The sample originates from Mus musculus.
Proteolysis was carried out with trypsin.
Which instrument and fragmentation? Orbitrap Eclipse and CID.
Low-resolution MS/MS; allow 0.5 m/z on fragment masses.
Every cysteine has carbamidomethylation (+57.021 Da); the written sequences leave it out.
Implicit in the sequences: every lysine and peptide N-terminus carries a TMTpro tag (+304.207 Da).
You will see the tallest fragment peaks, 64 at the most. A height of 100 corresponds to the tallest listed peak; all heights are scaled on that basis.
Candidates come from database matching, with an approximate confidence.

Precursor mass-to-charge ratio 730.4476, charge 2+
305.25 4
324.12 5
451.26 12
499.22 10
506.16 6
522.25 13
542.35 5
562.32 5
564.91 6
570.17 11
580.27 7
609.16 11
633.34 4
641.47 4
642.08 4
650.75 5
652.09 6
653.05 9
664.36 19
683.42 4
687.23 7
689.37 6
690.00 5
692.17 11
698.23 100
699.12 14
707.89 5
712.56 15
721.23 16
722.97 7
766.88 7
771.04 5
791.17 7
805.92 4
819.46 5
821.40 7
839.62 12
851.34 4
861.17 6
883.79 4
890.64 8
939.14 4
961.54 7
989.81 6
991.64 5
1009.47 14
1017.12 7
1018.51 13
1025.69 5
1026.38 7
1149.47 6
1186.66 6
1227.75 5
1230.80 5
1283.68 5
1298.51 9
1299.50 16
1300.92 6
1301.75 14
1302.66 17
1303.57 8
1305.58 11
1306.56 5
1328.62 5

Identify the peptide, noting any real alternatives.
HGAAPTVAK
Certainty: near certain
Next best: none in contention

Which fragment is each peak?
precursor-H2O 2+ (721.23); b_8 (1009.47); y_8 (1018.51); y_2 (522.25); y_1 (451.26); b_3 (570.17); b_2 (499.22); y_7 (961.54); b_6-H2O (821.40); a_3 (542.35); y_5 (819.46)